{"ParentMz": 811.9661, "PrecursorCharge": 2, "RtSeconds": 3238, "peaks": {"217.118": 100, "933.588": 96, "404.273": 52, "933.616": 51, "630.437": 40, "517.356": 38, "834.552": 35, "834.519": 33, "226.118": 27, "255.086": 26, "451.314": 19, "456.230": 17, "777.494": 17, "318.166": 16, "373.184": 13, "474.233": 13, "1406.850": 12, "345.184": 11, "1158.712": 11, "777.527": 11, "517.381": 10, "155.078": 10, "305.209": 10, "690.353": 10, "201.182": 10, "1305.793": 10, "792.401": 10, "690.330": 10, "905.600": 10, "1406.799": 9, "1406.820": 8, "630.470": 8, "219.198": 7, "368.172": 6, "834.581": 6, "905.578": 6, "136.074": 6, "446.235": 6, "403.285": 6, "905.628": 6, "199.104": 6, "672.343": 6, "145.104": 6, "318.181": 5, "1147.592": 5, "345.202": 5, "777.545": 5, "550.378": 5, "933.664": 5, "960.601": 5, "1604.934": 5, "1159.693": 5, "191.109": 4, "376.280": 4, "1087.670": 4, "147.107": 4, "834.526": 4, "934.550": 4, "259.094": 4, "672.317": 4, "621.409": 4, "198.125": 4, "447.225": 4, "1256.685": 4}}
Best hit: [+304.2054]-VIIFGVPGAFTPT
Confidence: confident, 99%
Modifications: an iTRAQ 8-plex tag on the N-terminus
Formula: C72[13C]7H123N16[15N]O19
Theoretical neutral mass: 1621.9386 Da
Error: -12.9 ppm
Share of listed intensity explained: 49%
Peptide ends: one end was not made by the enzyme
Order taken from the database: P7-G8, P12-T13
Peaks accounted for:
217.118  y2
404.273  b1
933.616  b6
630.437  b3
517.356  b2
226.118  internal PGA
318.166  y3
373.184  internal PGAF
474.233  internal PGAFT
1158.712  b9
777.527  b4
305.209  whole tag
690.353  y7
1305.793  b10
1406.820  b11
199.104  y2-H2O
672.343  y7-H2O
318.181  internal IFG
376.280  a1
1087.670  b8
834.526  b5
447.225  y4-H2O

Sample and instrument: Species sampled: Arachis hypogaea. Sample conditions: run type: fraction series; material: shell; extract: high-pH reversed-phase peptide fraction; itraq channels: mixed treatment conditions. Peptides were generated by digestion with trypsin. The spectra were recorded on TripleTOF 5600.